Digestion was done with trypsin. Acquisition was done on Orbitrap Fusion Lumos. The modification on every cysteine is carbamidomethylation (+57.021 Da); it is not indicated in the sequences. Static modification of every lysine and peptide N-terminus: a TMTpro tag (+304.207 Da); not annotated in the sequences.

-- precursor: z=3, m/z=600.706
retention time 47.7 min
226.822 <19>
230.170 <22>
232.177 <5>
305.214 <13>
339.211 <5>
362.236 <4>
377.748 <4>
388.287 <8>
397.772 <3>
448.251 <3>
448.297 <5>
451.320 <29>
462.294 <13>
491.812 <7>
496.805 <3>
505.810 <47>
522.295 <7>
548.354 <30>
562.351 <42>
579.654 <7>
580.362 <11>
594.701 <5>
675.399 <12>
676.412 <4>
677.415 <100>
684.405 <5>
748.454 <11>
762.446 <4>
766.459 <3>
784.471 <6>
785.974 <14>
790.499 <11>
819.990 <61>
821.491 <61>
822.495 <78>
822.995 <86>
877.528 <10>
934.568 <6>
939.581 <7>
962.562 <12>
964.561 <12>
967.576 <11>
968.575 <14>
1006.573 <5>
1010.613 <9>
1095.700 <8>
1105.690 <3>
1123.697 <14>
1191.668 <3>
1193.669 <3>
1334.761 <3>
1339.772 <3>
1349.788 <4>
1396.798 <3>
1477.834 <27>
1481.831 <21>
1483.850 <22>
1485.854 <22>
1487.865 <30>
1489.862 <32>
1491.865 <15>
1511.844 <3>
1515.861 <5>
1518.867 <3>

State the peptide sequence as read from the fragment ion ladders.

The neutral mass calculated from the precursor m/z 600.706 and charge 3+ is 1799.096 Da.

The y ladder begins at 19.018 (water plus a proton) and is read from the C-terminus:
y1 451.320: +432.302 = K(+304.21)
y2 580.362: +129.042 = E
y3 677.415: +97.053 = P
y4 790.499: +113.084 = L/I
y5 877.528: +87.029 = S
y6 1006.573: +129.045 = E
Delta mass, final y ion to intact peptide (MH+): 793.53 = a mass that would fit G + K(+304.21), after taking off the terminal +304.21

b series | from N-terminus | start H+ (1.007):
b1 362.236: +361.229 = G with the terminal +304.21
b(n) 1010.613: +648.377 = an open gap
b(n) 1123.697: +113.084 = L/I
b(n) 1349.788: +226.091 = a mass that would fit E + P
Last b ion to MH+ minus water: 432.30 = K(+304.21)

The complement of y 1006.573 lies 432.30 from b 362.236: K(+304.21)

The spectrum matches GKESLPEK, whose calculated mass is 1799.097 Da. The masses do not tell L from I, so that choice is not read from the ladders.

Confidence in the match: very strong, 99%
Fragment annotation:
| m/z | ion |
|---|---|
| 305.214 | cleaved tag |
| 339.211 | y3++ |
| 362.236 | b1 |
| 397.772 | b2++ |
| 451.320 | y1 |
| 462.294 | b3++ |
| 496.805 | b4-H2O++ |
| 505.810 | b4++ |
| 562.351 | b5++ |
| 580.362 | y2 |
| 594.701 | precursor-H2O+++ |
| 675.399 | b7++ |
| 677.415 | y3 |
| 790.499 | y4 |
| 877.528 | y5 |
| 1006.573 | y6 |
| 1010.613 | b4 |
| 1095.700 | a5 |
| 1105.690 | b5-H2O |
| 1123.697 | b5 |
| 1349.788 | b7 |